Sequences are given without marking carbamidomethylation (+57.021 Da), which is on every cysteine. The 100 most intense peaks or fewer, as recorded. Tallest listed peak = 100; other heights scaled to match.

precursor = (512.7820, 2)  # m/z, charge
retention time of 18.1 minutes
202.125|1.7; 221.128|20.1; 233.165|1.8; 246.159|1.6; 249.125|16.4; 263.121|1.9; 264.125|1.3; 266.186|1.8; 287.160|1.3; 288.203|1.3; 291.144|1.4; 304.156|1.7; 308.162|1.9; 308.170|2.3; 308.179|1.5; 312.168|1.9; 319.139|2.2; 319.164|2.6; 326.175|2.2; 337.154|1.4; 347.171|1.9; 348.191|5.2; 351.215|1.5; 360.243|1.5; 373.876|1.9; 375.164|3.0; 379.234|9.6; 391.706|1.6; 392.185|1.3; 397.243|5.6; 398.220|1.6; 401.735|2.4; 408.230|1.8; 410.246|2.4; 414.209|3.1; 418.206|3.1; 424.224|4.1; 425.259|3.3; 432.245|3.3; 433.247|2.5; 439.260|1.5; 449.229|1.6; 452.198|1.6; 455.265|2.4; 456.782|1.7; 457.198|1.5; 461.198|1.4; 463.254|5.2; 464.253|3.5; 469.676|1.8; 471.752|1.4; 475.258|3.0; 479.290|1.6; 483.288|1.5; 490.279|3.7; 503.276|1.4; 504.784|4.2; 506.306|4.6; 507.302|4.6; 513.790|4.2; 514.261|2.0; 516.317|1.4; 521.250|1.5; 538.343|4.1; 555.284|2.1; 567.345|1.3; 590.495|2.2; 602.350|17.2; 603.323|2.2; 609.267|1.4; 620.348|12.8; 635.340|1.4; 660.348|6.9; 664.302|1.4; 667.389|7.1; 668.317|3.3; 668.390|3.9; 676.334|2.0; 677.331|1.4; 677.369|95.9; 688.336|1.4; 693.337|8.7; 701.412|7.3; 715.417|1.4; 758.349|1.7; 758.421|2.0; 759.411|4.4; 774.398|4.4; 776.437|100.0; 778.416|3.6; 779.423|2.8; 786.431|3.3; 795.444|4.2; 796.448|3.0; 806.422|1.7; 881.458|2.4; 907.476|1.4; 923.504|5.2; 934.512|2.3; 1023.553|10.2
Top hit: TFVGNFIAR
Reliability: 0.99
PTMs: none | Molecular formula: C48H73N13O12 | Monoisotopic mass: 1023.5502 Da | Mass error: -0.7 ppm | Bonds covered: 6 of 8 | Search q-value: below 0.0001 | Neutral mass: 1023.549 Da | Order not fixed by the main ion series: F6-I7, A8-R9
Identified fragments:
- y(2), 246.159
- y(4), 506.306
- y(5), 620.348
- y(6), 677.369
- y(7), 776.437
- y(8), 923.504
- b(2), 249.125
- b(3), 348.191
- y(5)-17, 603.323
- y(6)-17, 660.348
- y(7)-17, 759.411
- a(2), 221.128
- internal-GNF, 319.139
- internal-FVGN, 418.206

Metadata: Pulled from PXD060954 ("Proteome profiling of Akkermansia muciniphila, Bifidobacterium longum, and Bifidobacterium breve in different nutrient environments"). The biological source of the sample is Akkermansia muciniphila ATCC BAA-835. Experimental condition: strain: ATCC BAA-835; treatment: monoculture; medium: BHI base medium; material: cell pellet; time: 24 h. Protease for the digest: trypsin. The experiment used timsTOF Pro as its mass spectrometer.